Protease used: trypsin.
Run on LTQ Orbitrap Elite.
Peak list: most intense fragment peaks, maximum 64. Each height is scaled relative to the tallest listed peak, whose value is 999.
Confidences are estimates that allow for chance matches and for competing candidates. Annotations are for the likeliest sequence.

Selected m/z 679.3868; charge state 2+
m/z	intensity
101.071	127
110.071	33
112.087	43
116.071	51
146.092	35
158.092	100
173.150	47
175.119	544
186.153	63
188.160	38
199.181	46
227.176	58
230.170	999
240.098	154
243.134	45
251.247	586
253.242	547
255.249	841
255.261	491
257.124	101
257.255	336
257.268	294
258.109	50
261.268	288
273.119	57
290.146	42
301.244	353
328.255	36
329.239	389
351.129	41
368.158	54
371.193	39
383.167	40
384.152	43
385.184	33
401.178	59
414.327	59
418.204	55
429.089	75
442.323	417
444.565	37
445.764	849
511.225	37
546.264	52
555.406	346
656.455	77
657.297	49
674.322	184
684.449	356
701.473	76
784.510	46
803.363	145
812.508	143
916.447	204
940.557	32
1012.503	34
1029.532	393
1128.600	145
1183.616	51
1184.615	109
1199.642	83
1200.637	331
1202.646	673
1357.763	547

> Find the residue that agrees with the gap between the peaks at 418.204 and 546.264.
Difference 128.060, in line with glutamine (Q) (residue mass 128.059).

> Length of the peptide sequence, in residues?
It contains 9 residues.

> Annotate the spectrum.
y1 +R (175.119) | y2 +D (290.146) | y3 +Q (418.204) | y4 +Q (546.264) | y5 +Q (674.322) | y6 +E (803.363) | y7 +L (916.447) | y8 +L (1029.532) | b1 +[+229.1629]-V (329.239) | b2 +L (442.323) | b3 +L (555.406) | b4 +E (684.449) | b5 +Q (812.508) | y1-NH3 (158.092) | y2-NH3 (273.119) | y3-NH3 (401.178) | y5-NH3 (657.297) | y8-NH3 (1012.503) | a1 (301.244) | a2 (414.327) | a4 (656.455) | a5 (784.510) | parent (1357.763) | internal LEQ (371.193) | internal QQQ (385.184) | imm. Q (101.071) | imm. R-NH3 (112.087) | whole tag (230.170)

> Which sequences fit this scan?
[+229.1629]-VLLEQQQDR
Confidence: 99%
Not ruled out: none

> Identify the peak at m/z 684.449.
The peak at m/z 684.449 comes from b4, that is, the first 4 residues (VLLE), charge 1+.

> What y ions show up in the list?
y1, y2, y3, y4, y5, y6, y7 and y8.